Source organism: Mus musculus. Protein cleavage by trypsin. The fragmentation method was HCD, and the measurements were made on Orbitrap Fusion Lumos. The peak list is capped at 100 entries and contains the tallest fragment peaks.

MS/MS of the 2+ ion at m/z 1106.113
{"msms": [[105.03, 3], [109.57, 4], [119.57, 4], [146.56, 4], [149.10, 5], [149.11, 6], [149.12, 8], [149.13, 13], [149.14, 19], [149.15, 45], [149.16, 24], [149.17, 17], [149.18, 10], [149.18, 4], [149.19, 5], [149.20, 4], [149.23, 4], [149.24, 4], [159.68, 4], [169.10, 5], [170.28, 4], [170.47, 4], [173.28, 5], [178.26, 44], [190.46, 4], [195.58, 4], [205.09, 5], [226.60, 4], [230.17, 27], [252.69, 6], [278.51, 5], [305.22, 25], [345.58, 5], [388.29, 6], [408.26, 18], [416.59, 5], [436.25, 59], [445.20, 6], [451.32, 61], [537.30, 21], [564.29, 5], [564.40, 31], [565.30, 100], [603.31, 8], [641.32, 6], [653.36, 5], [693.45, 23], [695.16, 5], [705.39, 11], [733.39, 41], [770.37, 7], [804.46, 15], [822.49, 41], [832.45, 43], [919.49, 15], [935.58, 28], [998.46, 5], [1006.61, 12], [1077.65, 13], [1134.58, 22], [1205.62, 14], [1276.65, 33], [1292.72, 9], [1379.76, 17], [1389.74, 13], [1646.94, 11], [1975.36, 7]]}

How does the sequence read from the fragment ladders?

Precursor record: m/z 1106.113 | charge 2+ | neutral mass 2210.211 Da.

Reading the y ions from the C-terminus, with water plus a proton (19.018) as the start:
y1 451.32: +432.30 = K(+304.21)
y2 564.40: +113.08 = L/I
y3 693.45: +129.05 = E
y4 822.49: +129.04 = E
y5 935.58: +113.09 = L/I
y6 1006.61: +71.03 = A
y7 1077.65: +71.04 = A
y ion 1292.72: +215.07 = residues not identified by this step
y ion 1379.76: +87.04 = S
y ion 1646.94: +267.18 = residues not identified by this step
Between the last y ion and the whole peptide (MH+): 564.28 = perhaps E + M, after taking off the terminal +304.21 (order unknown)

b ladder as read from the N-terminus, with a proton (1.007) as the base:
b1 436.25: +435.24 = M with the terminal +304.21
b2 565.30: +129.05 = E
b4 733.39: +168.09 = perhaps A + P (order unknown)
b5 832.45: +99.06 = V
b6 919.49: +87.04 = S
b8 1134.58: +215.09 = perhaps N + T, or Q + S (order unknown)
b9 1205.62: +71.04 = A
b10 1276.65: +71.03 = A
b11 1389.74: +113.09 = L/I

Result: (tmtpro)-ME[gap 168.09]VS[gap 215.09]AALEELK(tmtpro), incomplete where a mass is shown. Mass does not tell L from I, so L stands for either.

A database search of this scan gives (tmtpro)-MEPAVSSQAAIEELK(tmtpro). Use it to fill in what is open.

- PA: calculated 168.090, observed 168.09
- SQ: calculated 215.091, observed 215.09
Peptide mass: 2210.211 Da (calculated).

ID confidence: confident
What each peak is: 169.10 is internal PA; 305.22 is tag ion; 408.26 is a(1)+; 436.25 is b(1)+; 451.32 is y(1)+; 537.30 is a(2)+; 564.40 is y(2)+; 565.30 is b(2)+; 693.45 is y(3)+; 705.39 is a(4)+; 733.39 is b(4)+; 804.46 is a(5)+; 822.49 is y(4)+; 832.45 is b(5)+; 919.49 is b(6)+; 935.58 is y(5)+; 1006.61 is y(6)+; 1077.65 is y(7)+; 1134.58 is b(8)+; 1205.62 is b(9)+; 1276.65 is b(10)+; 1292.72 is y(9)+; 1379.76 is y(10)+; 1389.74 is b(11)+; 1646.94 is y(13)+